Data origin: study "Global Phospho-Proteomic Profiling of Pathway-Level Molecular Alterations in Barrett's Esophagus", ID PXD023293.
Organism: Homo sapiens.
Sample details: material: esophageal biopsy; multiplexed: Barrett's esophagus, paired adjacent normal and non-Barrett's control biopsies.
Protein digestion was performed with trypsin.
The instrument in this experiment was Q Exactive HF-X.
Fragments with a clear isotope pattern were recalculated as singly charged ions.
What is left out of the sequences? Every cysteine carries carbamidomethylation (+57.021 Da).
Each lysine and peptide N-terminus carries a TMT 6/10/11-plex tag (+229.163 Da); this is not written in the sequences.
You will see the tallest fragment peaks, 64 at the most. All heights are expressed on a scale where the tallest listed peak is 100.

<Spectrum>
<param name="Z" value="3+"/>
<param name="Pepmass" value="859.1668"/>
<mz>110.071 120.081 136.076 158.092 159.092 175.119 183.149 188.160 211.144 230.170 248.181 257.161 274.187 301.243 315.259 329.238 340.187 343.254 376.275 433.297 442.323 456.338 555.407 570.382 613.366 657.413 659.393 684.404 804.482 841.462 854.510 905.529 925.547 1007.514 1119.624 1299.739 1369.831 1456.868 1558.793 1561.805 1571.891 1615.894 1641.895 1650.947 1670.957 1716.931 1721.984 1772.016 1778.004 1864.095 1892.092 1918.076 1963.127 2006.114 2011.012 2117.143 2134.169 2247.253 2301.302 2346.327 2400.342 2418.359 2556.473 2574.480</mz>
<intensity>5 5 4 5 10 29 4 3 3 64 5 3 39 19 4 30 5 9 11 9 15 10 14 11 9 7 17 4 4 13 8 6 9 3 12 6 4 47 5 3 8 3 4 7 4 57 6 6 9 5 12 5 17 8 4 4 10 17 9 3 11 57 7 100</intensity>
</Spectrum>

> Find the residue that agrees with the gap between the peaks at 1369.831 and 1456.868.
Taking the difference yields 87.037, in agreement with serine (S), residue mass 87.032.

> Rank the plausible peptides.
VLQSFTVDSSKAGLAPLEVR
Chance of being right: 99%

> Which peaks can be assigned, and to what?
tag ion 230.17, y12 1456.87, y2 274.19, b1 329.24, y1 175.12, a1 301.24, b15 1963.13, y19 2247.25, b2 442.32, b8 1119.62, b14 1892.09, b3 570.38, y18 2134.17, y9 925.55, y5 613.37, y8 854.51, y13 1571.89, y17 2006.11, b4 657.41, b11 1650.95, y15 1772.02, b6 905.53, b12 1721.98, immonium F 120.08, a14 1864.10, int(PLE) 340.19, y1-NH3 158.09, y6 684.40, int(PL-CO) 183.15, y18-NH3 2117.14, b5 804.48, y14 1670.96, y11 1369.83, int(PL) 211.14, y2-NH3 257.16